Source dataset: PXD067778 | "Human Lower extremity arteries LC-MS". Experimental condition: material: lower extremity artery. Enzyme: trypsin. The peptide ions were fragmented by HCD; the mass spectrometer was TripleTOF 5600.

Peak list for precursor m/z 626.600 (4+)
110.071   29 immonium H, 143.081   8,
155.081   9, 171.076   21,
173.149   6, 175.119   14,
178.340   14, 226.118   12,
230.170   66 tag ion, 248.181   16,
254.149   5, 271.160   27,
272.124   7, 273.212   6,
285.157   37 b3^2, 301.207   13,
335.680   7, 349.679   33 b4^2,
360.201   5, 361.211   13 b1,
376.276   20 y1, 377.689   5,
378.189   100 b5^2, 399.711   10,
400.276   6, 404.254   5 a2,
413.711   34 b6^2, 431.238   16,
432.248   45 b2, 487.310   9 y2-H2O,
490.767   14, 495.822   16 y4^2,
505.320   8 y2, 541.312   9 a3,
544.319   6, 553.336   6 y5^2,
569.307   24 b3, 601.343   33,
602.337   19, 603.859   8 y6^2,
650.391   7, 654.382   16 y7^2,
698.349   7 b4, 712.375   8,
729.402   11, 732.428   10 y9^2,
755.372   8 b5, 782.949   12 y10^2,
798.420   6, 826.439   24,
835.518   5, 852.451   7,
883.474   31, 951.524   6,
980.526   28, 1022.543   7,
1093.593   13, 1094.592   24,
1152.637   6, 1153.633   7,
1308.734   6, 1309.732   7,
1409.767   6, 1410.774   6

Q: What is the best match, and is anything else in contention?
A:
1. [TMT6plex]-MAHEGALTGVTTDQK[TMT6plex]EK[TMT6plex] | near certain, 99%

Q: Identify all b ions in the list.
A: b1, b2, b3, b4, b5 and b6.

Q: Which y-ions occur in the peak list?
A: y1, y2, y4, y5, y6, y7, y9 and y10.